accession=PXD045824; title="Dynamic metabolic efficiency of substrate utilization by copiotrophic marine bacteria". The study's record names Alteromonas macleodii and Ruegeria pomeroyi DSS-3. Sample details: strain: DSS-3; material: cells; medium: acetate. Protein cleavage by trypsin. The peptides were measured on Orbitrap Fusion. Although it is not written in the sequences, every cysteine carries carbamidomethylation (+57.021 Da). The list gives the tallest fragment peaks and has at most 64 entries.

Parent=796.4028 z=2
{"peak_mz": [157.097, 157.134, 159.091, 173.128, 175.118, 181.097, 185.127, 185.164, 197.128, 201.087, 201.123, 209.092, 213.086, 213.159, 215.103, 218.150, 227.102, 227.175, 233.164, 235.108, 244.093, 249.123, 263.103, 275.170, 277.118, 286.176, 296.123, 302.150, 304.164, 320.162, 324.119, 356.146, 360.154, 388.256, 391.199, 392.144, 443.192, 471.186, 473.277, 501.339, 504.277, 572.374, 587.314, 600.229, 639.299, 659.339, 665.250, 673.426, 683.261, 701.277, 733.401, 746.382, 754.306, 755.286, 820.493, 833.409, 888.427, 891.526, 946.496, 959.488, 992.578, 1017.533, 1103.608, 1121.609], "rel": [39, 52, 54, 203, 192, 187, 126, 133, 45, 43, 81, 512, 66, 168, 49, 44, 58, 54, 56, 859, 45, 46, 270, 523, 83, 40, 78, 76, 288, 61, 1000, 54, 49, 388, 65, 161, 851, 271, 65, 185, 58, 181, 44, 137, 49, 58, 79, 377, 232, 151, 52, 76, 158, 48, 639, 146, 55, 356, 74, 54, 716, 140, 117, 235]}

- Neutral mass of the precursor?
  The calculation (m/z − 1.00728) × 2 returns 1590.791 Da.

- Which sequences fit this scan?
  [-17.0265]-QPDFETAFTALLGAK
Confidence: 99%

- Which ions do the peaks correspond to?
  218.15	y2+
275.17	y3+
388.26	y4+
501.34	y5+
572.37	y6+
673.43	y7+
820.49	y8+
891.53	y9+
992.58	y10+
1121.61	y11+
209.09	b2+
324.12	b3+
471.19	b4+
600.23	b5+
701.28	b6+
201.12	y2-NH3+
1103.61	y11-H2O+
683.26	b6-H2O+
754.31	b7-H2O+
755.29	b7-NH3+
181.10	a2+
296.12	a3+
443.19	a4+
157.13	int AL-CO
185.13	int AL
213.09	int PD
227.18	int LL
235.11	int DF-CO
249.12	int FT
263.10	int DF
277.12	int FE
286.18	int TAL
302.15	int TAF-H2O
320.16	int TAF
360.15	int PDF
391.20	int AFTA
392.14	int DFE
Likely co-fragmented peptide: GVFIPSPEEVMALALSSGEQVAR [z=3] - b2+ 157.10, y1+ 175.12, b3+ 304.16, y7+ 746.38, y8+ 833.41, y9+ 946.50, y10+ 1017.53